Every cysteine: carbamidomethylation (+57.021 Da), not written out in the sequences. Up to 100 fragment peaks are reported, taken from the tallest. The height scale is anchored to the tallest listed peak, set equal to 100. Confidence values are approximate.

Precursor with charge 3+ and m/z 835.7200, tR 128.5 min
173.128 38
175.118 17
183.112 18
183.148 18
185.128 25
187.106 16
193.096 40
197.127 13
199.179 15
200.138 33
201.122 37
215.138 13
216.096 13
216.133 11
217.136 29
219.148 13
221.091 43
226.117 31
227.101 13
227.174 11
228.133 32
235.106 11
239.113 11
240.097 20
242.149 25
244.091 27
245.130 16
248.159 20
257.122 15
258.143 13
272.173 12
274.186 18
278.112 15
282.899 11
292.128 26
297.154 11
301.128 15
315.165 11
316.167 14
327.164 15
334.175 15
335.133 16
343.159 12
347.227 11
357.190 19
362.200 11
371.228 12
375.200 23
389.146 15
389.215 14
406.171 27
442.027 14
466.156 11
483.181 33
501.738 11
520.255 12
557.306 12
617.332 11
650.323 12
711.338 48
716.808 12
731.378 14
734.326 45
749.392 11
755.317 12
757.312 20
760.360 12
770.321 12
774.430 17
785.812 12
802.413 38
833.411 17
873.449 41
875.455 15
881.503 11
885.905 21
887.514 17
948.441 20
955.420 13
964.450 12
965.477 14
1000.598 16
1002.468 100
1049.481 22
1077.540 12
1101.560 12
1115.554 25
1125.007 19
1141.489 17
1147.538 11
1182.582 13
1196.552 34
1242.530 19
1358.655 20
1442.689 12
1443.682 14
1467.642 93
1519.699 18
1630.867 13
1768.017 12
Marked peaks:
711.34	y(6)
1141.49	y(9)
1242.53	y(10)
1467.64	y(12)
734.33	y(12)++
221.09	b(2)
334.18	b(3)
520.26	b(4)
316.17	b(3)-H2O
193.10	a(2)
Proposed sequence: GYIWNYGAIPQTWEDPNHTDK (prob. 90%)
Modified residues: none
Mass error: -0.6 ppm
Backbone bonds with an ion: 7 of 20
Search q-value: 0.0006
From protein: inorganic diphosphatase (PPA2, A0A671X0U5)
Protein positions: 148-168
Organism: Sparus aurata
Apparently also in the isolation window: SIIGWLPENDAIDTK, charge 2, m/z 836.43; its peaks: b(2) 201.12, y(2) 248.16, b(4) 371.23, b(5) 557.31, y(9) 1002.47, y(10) 1115.55, y(12) 1358.66

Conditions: Source organism: Sparus aurata. Experimental condition: material: skin mucus; treatment: repeated net-handling. Digestion protease: trypsin. Instrument: Q Exactive.